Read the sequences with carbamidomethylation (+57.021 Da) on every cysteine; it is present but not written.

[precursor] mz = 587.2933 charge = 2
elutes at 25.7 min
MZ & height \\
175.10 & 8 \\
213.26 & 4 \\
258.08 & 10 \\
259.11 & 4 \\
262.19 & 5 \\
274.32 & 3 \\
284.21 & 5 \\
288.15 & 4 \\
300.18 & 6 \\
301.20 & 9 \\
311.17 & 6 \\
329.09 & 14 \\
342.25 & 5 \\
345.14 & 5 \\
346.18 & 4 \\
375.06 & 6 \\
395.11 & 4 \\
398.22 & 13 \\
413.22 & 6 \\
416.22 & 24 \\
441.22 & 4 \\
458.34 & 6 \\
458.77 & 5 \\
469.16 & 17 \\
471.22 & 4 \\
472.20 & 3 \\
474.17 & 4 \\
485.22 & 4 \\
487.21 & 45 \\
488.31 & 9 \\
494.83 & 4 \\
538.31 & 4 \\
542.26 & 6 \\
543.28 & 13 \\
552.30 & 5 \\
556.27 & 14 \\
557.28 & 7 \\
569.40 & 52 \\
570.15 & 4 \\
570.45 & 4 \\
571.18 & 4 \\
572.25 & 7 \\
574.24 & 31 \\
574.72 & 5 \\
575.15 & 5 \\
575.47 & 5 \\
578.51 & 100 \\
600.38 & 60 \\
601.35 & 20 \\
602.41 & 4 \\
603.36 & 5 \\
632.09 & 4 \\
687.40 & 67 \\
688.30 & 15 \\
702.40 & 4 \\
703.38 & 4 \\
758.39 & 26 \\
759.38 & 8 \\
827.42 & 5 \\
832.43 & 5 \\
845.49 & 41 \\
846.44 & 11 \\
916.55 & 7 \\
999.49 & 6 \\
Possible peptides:
  ADAASASPSAAVR, 0.99
Chemical formula: C47H80N16O19
Calculated mass: 1172.5786 Da
Explained intensity: 71%
Bonds covered: 8 of 12
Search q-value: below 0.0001
Precursor neutral mass: 1172.572 Da
Assignments: 578.51 precursor-H2O^2 | 687.40 y7 | 600.38 y6 | 487.21 b6 | 845.49 y9 | 574.24 b7 | 758.39 y8 | 416.22 b5 or y4 | 601.35 y6 M+1 | 469.16 b6-H2O | 688.30 y7 M+1 | 556.27 b7-H2O | 329.09 b4 | 398.22 y4-H2O or b5-H2O | 846.44 y9 M+1 | 258.08 b3 | 488.31 b6 M+1 | 175.10 y1 | 759.38 y8 M+1 | 916.55 y10 | 557.28 b7-H2O M+1 | 999.49 b12 | 311.17 b4-H2O | 458.77 y10^2 | 345.14 y3 | 827.42 y9-H2O | 274.32 y2

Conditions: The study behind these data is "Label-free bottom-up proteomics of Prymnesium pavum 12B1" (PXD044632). The analysed material came from Prymnesium parvum. Experimental condition: strain: 12B1; material: lyophilized cell pellet; extract: tryptic peptides (urea/SDS lysate). Proteolytic enzyme: trypsin. The measurements used Orbitrap Fusion as the mass spectrometer and CID for fragmentation. Fragment tolerance: 0.5 m/z.